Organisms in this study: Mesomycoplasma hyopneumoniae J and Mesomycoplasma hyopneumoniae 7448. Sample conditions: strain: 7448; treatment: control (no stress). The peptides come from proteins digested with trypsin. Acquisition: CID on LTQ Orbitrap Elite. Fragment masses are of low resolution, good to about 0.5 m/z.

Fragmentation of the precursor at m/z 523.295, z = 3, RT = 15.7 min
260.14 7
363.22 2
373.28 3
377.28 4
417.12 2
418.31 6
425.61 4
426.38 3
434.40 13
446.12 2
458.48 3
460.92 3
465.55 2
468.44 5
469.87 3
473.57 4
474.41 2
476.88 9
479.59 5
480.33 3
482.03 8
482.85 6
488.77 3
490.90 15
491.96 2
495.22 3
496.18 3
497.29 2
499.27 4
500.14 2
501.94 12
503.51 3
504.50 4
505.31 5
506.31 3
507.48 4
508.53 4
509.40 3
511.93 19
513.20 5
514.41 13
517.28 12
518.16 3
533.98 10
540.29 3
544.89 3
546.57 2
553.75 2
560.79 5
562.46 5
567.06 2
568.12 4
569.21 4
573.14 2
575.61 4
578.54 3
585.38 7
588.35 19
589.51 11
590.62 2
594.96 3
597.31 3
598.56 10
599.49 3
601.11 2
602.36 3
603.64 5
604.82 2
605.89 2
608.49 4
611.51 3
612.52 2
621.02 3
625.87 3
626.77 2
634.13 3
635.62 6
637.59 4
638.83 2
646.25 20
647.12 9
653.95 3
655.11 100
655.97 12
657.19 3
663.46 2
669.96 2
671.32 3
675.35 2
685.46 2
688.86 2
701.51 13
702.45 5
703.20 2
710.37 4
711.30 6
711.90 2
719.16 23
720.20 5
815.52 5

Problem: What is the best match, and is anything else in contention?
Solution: MKLENHNLAVASLK
Estimated confidence: 99%

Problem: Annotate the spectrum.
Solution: 373.28 is b3, 418.31 is y4, 434.40 is b7++, 476.88 is y9++, 490.90 is b8++, 517.28 is y5, 518.16 is y5 13C, 533.98 is y10++, 588.35 is y6, 598.56 is y11++, 655.11 is y12++ or b12++, 701.51 is y7, 702.45 is y7 13C, 719.16 is y13++, 815.52 is y8

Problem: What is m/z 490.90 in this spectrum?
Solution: The ion observed at m/z 490.90 is b8++. It represents the first 8 residues (MKLENHNL), charge 2+.

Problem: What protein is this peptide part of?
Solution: Large ribosomal subunit protein uL22 (rplV, Q4A8H6, Mesomycoplasma hyopneumoniae), residues 1 to 14.